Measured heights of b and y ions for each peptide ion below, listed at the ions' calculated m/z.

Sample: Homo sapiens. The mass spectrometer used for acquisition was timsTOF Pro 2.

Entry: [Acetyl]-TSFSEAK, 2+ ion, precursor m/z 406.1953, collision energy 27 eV
218.15 605 y2
347.19 683 y3
434.22 421 y4
465.20 999 b4
594.24 986 b5
665.28 368 b6

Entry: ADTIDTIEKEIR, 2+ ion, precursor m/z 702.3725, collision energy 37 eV
288.20 161 y2
516.23 564 b5
545.34 999 y4
674.38 660 y5
787.47 725 y6
888.51 161 y7
1003.54 370 y8
1116.63 177 y9

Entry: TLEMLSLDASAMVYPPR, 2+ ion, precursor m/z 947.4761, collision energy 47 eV
215.14 741 b2
272.17 146 y2
344.18 999 b3
369.22 937 y3
475.22 123 b4
532.29 561 y4
588.31 337 b5
631.36 500 y5
675.34 140 b6
762.40 337 y6
788.42 483 b7
833.43 326 y7
903.45 129 b8
920.47 67 y8
974.49 123 b9
991.50 146 y9
1061.52 112 b10
1106.53 730 y10
1219.61 253 y11
1306.65 511 y12
1419.73 225 y13
1550.77 140 y14
1679.81 314 y15

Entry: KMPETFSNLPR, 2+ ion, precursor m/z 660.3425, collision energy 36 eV
499.30 111 y4
586.33 454 y5
587.29 404 b5
733.40 111 y6
834.45 999 y7
963.49 242 y8
1060.54 262 y9
1191.58 474 y10

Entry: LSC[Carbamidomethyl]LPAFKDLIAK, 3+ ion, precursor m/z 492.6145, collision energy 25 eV
361.15 477 b3
417.76 454 y7++
474.24 601 b4
501.80 976 y9++
558.34 624 y10++
559.34 488 y5
638.36 568 y11++
681.88 465 y12++
687.44 760 y6
834.51 806 y7
905.55 284 y8
1002.60 999 y9

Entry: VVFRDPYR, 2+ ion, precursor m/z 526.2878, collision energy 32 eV
338.18 39 y2
346.21 66 b3
435.24 999 y3
502.31 209 b4
550.26 102 y4
617.34 766 b5
706.36 59 y5
714.39 53 b6
853.43 34 y6
877.46 34 b7
952.50 9 y7

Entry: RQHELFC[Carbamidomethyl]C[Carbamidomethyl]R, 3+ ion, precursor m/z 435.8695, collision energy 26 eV
335.15 775 y2
422.23 810 b3
495.18 723 y3
551.27 844 b4
575.25 517 y8++
642.25 603 y4
664.35 999 b5

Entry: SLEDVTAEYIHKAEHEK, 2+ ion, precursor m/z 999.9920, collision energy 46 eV
330.17 999 b3
413.21 113 y3
445.19 415 b4
542.26 339 y4
544.26 113 b5
613.29 575 y5
716.35 368 b7
741.39 207 y6
878.45 320 y7
991.53 236 y8
1008.45 349 b9
1121.54 358 b10
1154.60 113 y9
1258.59 104 b11
1283.64 452 y10
1354.68 236 y11
1386.69 452 b12
1455.72 113 y12
1457.73 113 b13

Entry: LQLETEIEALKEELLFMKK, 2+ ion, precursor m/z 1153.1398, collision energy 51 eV
275.21 999 y2
553.32 101 y4
666.40 101 y5
714.37 535 b6
956.49 313 b8
1027.53 111 b9
1140.61 101 b10
1278.75 212 y10
1478.83 232 y12

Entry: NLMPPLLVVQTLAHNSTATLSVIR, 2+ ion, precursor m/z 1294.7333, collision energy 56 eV
878.52 648 b8
947.55 789 y9
977.59 403 b9
1061.59 193 y10
1105.64 999 b10
1198.65 210 y11
1269.69 210 y12
1319.78 526 b12
1483.82 386 y14
1641.91 175 b15